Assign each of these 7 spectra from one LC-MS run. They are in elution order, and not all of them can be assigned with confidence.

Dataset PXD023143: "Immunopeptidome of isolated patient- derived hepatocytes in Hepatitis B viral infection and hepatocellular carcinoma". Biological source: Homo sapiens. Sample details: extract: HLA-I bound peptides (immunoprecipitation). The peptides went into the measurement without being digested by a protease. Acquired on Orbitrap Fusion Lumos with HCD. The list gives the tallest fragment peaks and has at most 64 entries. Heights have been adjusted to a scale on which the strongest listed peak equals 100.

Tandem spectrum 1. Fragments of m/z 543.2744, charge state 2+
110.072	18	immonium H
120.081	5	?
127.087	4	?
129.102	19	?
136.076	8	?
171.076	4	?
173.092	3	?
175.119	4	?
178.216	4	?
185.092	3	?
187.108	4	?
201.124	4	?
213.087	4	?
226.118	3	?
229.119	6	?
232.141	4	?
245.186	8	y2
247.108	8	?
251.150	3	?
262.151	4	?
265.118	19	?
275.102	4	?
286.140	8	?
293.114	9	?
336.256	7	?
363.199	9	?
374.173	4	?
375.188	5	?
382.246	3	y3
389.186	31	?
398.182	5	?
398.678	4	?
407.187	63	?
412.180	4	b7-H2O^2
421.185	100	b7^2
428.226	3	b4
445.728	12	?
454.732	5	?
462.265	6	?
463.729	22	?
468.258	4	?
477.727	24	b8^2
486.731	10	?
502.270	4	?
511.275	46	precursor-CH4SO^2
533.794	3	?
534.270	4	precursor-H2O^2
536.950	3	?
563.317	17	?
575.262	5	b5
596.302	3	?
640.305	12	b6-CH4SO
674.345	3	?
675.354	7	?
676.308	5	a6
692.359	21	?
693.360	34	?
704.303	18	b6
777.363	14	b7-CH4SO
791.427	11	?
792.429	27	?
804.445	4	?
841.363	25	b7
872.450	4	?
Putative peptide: RAAEM[+15.9949]EHLL
Match probability: 0.90
Modified residues: oxidation on M5 | Chemical formula: C45H76N14O15S | Monoisotopic mass: 1084.5335 Da | Share of listed intensity explained: 39%

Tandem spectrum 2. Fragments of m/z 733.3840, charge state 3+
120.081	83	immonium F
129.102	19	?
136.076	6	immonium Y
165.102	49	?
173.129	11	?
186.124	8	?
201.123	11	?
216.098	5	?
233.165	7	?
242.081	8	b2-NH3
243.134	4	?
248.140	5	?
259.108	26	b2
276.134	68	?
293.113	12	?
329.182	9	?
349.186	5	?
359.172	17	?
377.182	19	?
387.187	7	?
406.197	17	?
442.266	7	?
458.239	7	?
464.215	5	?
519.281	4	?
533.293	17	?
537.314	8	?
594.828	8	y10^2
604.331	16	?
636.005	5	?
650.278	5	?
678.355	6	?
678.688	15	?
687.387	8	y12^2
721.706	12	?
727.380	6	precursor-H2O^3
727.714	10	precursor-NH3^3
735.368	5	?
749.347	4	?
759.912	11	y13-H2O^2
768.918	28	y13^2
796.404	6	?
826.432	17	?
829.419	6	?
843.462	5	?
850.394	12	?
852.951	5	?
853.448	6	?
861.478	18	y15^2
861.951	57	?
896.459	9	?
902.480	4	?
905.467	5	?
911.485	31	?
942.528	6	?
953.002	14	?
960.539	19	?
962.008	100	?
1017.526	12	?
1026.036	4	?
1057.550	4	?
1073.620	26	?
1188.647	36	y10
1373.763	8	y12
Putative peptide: [-17.0265]-QFFAKGYGKNNEPLRGYIL
Match probability: 0.65
Other contenders: none of these, 0.35

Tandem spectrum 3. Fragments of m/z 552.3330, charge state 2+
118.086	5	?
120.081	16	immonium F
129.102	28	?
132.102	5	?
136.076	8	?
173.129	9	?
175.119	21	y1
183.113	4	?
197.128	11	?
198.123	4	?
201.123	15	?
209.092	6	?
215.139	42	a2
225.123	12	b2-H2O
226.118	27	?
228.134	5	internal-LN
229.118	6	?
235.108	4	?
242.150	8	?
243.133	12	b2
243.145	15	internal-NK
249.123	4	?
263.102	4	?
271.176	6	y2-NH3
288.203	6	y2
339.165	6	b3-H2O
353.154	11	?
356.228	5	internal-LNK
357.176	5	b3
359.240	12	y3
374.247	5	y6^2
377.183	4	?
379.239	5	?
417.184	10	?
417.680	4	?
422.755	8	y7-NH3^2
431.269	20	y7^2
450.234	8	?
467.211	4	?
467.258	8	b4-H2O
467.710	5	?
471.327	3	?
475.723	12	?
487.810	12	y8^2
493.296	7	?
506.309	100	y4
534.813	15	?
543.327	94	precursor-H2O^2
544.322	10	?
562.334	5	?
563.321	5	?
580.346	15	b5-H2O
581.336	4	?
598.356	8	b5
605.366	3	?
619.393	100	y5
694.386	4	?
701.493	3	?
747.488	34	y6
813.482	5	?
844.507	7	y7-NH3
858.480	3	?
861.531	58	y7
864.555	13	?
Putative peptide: ELNKIFALR
Match probability: 0.99
Modified residues: none | Chemical formula: C51H86N14O13 | Monoisotopic mass: 1102.6499 Da | Share of listed intensity explained: 68%

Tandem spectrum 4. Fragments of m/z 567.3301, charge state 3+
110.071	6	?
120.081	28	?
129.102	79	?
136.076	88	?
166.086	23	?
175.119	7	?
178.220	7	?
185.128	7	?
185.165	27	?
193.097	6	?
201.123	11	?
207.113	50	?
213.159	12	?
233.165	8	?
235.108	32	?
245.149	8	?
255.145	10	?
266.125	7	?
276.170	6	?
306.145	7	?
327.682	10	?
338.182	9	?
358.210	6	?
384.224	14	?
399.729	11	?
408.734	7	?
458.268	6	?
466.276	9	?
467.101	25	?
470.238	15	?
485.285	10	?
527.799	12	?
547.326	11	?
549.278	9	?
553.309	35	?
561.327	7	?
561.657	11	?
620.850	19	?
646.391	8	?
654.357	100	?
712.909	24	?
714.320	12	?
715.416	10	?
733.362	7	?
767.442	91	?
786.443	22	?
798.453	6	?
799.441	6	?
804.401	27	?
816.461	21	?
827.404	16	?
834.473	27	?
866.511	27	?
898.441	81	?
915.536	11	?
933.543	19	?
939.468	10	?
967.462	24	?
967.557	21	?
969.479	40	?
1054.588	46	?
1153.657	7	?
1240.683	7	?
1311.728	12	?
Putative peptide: no peptide assigned
Several fragments fit a peptide of similar m/z: YAAIRDNYF (2+, m/z 566.78): 166.086: y1, 235.108: b2, 306.145: b3, 714.320: y5, 804.401: b7, 827.404: y6, 898.441: y7, 967.462: b8, 969.479: y8

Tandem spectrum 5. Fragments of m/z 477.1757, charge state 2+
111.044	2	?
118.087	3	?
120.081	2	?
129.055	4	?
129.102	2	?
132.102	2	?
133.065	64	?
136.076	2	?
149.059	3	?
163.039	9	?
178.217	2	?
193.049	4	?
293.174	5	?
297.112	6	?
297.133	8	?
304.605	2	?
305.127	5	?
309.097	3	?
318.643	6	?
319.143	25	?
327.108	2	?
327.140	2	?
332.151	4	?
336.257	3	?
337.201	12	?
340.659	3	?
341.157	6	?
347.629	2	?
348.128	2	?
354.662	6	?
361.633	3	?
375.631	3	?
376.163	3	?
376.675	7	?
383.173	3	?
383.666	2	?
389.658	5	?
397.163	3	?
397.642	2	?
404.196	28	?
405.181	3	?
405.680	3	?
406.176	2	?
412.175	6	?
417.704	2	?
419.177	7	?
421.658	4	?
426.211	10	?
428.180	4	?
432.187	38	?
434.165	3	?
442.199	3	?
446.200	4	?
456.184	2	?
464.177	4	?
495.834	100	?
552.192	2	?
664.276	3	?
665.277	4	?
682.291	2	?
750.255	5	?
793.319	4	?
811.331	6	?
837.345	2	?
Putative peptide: none found

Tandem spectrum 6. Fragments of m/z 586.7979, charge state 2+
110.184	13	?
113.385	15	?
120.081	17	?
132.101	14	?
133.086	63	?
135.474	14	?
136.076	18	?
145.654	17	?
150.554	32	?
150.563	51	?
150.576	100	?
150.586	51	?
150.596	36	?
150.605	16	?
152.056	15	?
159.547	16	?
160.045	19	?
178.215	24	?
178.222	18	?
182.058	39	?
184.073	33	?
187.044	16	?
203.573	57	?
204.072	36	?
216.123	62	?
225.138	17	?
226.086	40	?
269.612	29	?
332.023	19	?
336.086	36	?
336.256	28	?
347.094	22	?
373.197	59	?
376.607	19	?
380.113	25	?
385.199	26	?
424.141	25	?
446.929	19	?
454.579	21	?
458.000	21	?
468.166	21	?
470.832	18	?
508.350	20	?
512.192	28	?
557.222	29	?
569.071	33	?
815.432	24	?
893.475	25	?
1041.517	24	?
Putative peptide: unassigned

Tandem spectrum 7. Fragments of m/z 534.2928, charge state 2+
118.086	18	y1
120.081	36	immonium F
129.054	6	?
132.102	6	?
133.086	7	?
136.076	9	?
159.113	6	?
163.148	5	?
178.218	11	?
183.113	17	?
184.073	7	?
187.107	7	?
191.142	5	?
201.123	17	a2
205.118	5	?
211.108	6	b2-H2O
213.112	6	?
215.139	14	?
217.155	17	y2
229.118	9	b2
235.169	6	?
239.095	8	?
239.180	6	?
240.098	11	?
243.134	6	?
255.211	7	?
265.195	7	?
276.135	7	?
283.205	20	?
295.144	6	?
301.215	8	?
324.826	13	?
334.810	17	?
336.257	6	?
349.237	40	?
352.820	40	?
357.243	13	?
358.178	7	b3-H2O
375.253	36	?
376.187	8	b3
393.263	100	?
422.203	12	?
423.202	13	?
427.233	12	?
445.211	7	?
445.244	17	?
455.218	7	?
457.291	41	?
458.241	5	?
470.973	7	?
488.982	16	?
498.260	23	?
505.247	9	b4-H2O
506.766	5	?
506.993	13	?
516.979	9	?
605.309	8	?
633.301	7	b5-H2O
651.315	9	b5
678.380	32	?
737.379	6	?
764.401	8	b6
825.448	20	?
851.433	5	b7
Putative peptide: EVFFQLSVV
Match probability: 0.95
Modified residues: none | Chemical formula: C52H78N10O14 | Monoisotopic mass: 1066.5699 Da | Share of listed intensity explained: 18%